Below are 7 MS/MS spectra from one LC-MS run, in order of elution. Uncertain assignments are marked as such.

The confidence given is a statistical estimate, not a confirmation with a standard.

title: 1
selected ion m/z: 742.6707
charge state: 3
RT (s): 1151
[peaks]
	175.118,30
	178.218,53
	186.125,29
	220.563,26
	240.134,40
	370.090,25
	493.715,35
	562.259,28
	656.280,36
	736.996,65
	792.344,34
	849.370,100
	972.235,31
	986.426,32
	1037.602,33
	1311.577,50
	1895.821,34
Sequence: KEDEEGKVGPGNHGTEGSGGER
Match confidence: high
Molecular formula: C88H140N30O38
Calculated mass: 2224.9945 Da
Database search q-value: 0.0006
From protein: Translocation protein SEC62 (SEC62, Q99442)
Protein positions: 318-339
Assignments:
175.118  y1
562.259  y6
792.344  y8
849.370  y9
986.426  y10
493.715  y10^2
1311.577  y14
656.280  y14^2
240.134  b2-H2O
736.996  parent-NH3^3
186.125  internal GK

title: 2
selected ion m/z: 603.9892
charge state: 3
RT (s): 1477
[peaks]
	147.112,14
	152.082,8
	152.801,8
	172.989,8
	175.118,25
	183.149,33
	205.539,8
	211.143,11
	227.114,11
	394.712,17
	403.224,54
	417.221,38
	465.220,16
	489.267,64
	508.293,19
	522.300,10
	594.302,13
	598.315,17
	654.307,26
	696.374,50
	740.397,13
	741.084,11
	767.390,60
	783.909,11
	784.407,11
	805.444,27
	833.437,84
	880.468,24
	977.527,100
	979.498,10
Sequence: SRPLANGHPILNNNHR
Match confidence: high
Molecular formula: C76H124N30O22
Calculated mass: 1808.9506 Da
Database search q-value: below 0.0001
From protein: Ceramide synthase 2 (CERS2, Q96G23)
Protein positions: 362-377
Assignments:
175.118  y1
654.307  y5
767.390  y6
880.468  y7
977.527  y8
489.267  y8^2
783.909  y14^2
696.374  b7
833.437  b8
417.221  b8^2
227.114  b2-NH3
508.293  b5-NH3
805.444  a8
598.315  parent-NH3^3
183.149  internal PL-CO
211.143  internal PL
784.407  y14^2 isotope

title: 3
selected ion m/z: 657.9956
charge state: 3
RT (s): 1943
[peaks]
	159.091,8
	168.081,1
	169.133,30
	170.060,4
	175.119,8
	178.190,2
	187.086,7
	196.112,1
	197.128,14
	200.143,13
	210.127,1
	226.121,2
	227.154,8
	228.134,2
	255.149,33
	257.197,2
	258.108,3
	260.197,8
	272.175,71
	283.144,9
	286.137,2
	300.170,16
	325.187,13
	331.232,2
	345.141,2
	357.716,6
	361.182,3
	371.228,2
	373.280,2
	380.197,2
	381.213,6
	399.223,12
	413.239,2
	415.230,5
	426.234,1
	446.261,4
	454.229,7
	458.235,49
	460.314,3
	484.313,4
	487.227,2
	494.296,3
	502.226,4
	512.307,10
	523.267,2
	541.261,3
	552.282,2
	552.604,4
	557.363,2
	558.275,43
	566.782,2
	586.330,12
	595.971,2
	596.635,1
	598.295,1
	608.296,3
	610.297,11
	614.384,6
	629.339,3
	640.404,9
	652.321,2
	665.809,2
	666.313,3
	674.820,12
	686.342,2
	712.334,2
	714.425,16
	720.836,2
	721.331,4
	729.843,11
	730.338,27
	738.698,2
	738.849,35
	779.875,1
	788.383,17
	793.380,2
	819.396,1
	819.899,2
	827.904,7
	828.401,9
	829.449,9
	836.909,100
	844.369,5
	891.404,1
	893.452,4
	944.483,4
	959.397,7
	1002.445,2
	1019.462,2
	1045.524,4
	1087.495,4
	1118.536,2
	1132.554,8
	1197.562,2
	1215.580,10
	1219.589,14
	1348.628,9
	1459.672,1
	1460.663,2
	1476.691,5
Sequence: WLPVQESSTDDKKPGER
Match confidence: very high
Molecular formula: C85H134N24O30
Calculated mass: 1970.9698 Da
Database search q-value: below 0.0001
From protein: Signal peptidase complex subunit 1 (SPCS1, Q9Y6A9)
Protein positions: 144-160
Assignments:
175.119  y1
361.182  y3
458.235  y4
586.330  y5
714.425  y6
357.716  y6^2
829.449  y7
415.230  y7^2
944.483  y8
1045.524  y9
523.267  y9^2
1132.554  y10
566.782  y10^2
1219.589  y11
610.297  y11^2
1348.628  y12
674.820  y12^2
1476.691  y13
738.849  y13^2
788.383  y14^2
836.909  y15^2
558.275  y15^3
893.452  y16^2
595.971  y16^3
300.170  b2
665.809  y12-H2O^2
1459.672  y13-NH3
729.843  y13-H2O^2
730.338  y13-NH3^2
779.875  y14-NH3^2
827.904  y15-H2O^2
828.401  y15-NH3^2
272.175  a2
652.321  parent-NH3^3
169.133  internal PV-CO
197.128  internal PV
228.134  internal VQ
257.197  internal KK
258.108  internal QE
325.187  internal PVQ
345.141  internal QES
454.229  internal PVQE
541.261  internal PVQES
159.091  immonium W
666.313  y12-H2O^2 isotope

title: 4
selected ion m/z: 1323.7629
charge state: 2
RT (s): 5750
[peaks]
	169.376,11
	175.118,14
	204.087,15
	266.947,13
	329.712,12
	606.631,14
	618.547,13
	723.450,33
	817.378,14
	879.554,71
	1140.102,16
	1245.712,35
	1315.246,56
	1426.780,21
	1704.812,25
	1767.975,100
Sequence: KNVFIIGATNRPDIIDPAILRPGR
Match confidence: low
Assignments:
175.118  y1
879.554  y8
1426.780  b13
1767.975  b16
1315.246  parent-NH3^2

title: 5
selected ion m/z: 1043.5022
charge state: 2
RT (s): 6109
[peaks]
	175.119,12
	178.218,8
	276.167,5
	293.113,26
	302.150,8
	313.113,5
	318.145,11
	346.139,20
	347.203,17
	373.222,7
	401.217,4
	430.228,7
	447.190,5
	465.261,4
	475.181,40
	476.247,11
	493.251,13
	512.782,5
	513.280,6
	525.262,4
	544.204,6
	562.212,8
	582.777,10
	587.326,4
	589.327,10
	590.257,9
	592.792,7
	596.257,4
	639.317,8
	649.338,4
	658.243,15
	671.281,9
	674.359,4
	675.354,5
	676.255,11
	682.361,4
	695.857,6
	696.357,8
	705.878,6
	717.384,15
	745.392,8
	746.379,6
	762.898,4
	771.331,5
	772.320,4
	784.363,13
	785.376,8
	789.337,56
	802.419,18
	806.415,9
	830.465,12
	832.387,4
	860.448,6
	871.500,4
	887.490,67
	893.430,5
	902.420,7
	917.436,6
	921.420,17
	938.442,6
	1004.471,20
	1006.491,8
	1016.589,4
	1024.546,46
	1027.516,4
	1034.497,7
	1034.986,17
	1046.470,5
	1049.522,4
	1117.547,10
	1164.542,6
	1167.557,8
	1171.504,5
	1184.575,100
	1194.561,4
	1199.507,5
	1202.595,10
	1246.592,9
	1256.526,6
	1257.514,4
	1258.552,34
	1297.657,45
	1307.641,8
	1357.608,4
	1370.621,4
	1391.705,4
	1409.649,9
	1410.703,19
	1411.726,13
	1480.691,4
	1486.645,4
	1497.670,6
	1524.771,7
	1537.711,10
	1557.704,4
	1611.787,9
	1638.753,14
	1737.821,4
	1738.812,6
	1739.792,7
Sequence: [Gln->pyro-Glu]-QAYESNLIC[Carbamidomethyl]HGLQLEATR
Match confidence: very high
Molecular formula: C89H140N26O30S
Calculated mass: 2084.9949 Da
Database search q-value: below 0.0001
From protein: Anoctamin-6 (ANO6, Q4KMQ2)
Protein positions: 97-114
Assignments:
175.119  y1
276.167  y2
347.203  y3
476.247  y4
589.327  y5
717.384  y6
830.465  y7
887.490  y8
1024.546  y9
512.782  y9^2
1184.575  y10
592.792  y10^2
1297.657  y11
649.338  y11^2
705.878  y12^2
1524.771  y13
762.898  y13^2
806.415  y14^2
346.139  b3
475.181  b4
562.212  b5
676.255  b6
789.337  b7
902.420  b8
1199.507  b10
1256.526  b11
1497.670  b13
1739.792  b15
1167.557  y10-NH3
544.204  b5-H2O
658.243  b6-H2O
771.331  b7-H2O
772.320  b7-NH3
318.145  a3
1034.497  parent-H2O^2
1034.986  parent-NH3^2
293.113  internal YE
Probable co-eluting peptide: GPFVEAEVPDVDLEC[Carbamidomethyl]PDAK, 2+, precursor 1043.98. Ions: b3 302.150, b4 401.217, y4 430.228, y5 590.257, y7 832.387, y9 1046.470, y11 1258.552, y14 1557.704

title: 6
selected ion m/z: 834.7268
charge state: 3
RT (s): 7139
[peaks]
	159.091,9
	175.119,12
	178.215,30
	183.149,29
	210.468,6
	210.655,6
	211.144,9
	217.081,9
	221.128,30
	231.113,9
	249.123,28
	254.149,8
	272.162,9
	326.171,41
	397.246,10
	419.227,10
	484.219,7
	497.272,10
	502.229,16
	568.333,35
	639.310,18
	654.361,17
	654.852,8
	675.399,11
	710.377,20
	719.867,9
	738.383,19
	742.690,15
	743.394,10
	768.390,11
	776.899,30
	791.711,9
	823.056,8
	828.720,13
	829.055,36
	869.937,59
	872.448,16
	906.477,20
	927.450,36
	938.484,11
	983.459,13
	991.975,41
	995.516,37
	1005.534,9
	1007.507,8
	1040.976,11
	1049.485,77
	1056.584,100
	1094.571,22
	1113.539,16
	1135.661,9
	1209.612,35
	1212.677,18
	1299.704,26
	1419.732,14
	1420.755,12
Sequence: EFKDEDWNMGDIVYTLTNRR
Match confidence: very high
Molecular formula: C109H164N30O36S
Calculated mass: 2501.1645 Da
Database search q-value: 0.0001
From protein: 1,4-alpha-glucan-branching enzyme (GBE1, Q04446)
Protein positions: 449-468
Assignments:
175.119  y1
1135.661  y9
568.333  y9^2
654.361  y11^2
776.899  y13^2
869.937  y14^2
927.450  y15^2
991.975  y16^2
1049.485  y17^2
1113.539  y18^2
742.690  y18^3
791.711  y19^3
906.477  y7-NH3
1420.755  y12-H2O
768.390  y13-NH3^2
983.459  y16-NH3^2
1040.976  y17-NH3^2
502.229  b4-H2O
249.123  a2
828.720  parent-H2O^3
829.055  parent-NH3^3
159.091  immonium W
Probable co-eluting peptide: TFPLDVGSIVGYSGQK, 2+, precursor 834.43. Ions: y4 419.227, y6 639.310, y7 738.383, y10 995.516, y12 1209.612

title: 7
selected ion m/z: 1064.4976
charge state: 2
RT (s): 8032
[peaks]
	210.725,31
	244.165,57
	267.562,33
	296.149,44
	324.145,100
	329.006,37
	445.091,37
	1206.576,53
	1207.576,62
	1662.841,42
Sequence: HWLDSPWPGFFNVDGEPK
Match confidence: low
Assignments:
244.165  y2
1206.576  y11
324.145  b2
296.149  a2
1207.576  y11 isotope

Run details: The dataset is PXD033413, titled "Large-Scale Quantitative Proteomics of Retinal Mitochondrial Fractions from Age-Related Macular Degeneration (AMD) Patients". Species of origin: Homo sapiens. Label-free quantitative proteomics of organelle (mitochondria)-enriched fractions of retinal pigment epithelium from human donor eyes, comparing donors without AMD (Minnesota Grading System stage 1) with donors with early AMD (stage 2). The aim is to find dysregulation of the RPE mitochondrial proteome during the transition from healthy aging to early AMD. Recorded for this sample: material: retinal pigment epithelium, organelle-enriched fraction; clinical group: early AMD (Minnesota Grading System stage 2). Protease: trypsin. The spectra were recorded on Orbitrap Fusion Lumos.